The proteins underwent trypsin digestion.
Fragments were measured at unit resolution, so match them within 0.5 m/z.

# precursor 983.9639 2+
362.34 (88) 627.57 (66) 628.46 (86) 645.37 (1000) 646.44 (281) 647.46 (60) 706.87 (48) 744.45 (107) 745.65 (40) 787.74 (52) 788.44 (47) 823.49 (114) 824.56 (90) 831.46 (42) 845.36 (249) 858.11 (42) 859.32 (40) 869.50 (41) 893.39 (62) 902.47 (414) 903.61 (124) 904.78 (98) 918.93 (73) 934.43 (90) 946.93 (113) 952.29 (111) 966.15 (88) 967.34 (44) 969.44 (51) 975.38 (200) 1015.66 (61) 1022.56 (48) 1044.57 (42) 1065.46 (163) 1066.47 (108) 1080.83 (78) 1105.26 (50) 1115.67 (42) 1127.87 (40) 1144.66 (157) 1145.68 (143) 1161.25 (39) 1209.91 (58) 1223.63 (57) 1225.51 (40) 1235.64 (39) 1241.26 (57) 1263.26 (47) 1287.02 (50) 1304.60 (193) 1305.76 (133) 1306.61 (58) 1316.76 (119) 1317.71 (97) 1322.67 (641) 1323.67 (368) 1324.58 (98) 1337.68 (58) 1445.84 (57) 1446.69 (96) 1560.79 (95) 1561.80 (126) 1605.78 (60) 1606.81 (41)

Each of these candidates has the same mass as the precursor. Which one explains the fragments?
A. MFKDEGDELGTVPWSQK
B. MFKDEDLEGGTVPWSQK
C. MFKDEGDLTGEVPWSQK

A

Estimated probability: 99%
Peak identities: 362.34 is y3; 645.37 is y5; 646.44 is y5+i; 744.45 is y6; 745.65 is y6+i; 823.49 is b7; 845.36 is y7 or y15²⁺; 902.47 is y8; 903.61 is y8+i; 934.43 is b8-H2O; 952.29 is b8; 1015.66 is y9; 1065.46 is b9; 1066.47 is b9+i; 1144.66 is y10; 1145.68 is y10+i; 1223.63 is b11; 1304.60 is b12-H2O; 1305.76 is b12-H2O+i; 1316.76 is y12; 1317.71 is y12+i; 1322.67 is b12; 1323.67 is b12+i; 1445.84 is y13; 1560.79 is y14; 1605.78 is b14; 1606.81 is b14+i